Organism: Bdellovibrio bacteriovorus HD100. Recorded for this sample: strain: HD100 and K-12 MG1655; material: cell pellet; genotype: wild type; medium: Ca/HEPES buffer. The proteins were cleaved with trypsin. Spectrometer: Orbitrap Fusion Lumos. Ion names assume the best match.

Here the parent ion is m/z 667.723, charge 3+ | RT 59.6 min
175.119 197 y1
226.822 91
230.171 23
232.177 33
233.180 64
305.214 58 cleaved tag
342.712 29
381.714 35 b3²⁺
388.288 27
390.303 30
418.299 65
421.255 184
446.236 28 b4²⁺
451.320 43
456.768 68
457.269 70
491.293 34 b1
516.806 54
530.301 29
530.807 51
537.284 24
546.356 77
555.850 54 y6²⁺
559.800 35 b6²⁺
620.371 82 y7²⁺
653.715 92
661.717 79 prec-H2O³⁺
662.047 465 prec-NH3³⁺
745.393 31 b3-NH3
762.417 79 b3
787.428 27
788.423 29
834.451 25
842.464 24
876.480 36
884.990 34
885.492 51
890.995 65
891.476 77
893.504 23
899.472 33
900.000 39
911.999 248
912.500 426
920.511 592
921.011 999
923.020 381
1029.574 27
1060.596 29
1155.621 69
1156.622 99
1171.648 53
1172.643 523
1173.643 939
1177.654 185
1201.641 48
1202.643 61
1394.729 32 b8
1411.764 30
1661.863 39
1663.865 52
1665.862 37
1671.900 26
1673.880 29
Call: [TMTpro]-WRDEINIYK[TMTpro]R
Estimated probability: 99%
Mods: a TMTpro tag on the N-terminus and a TMTpro tag on K9 | Elemental formula: C79[13C]14H147N21[15N]4O23 | Theoretical neutral mass: 2000.1453 Da | Share of listed intensity explained: 16% | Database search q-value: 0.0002 | Protein match: Serine protein kinase (prkA, Q6MR70) | Species: Bdellovibrio bacteriovorus | Precursor neutral mass: 2000.147 Da | Order not fixed by the main ion series: R2-D3, I5-N6, I7-Y8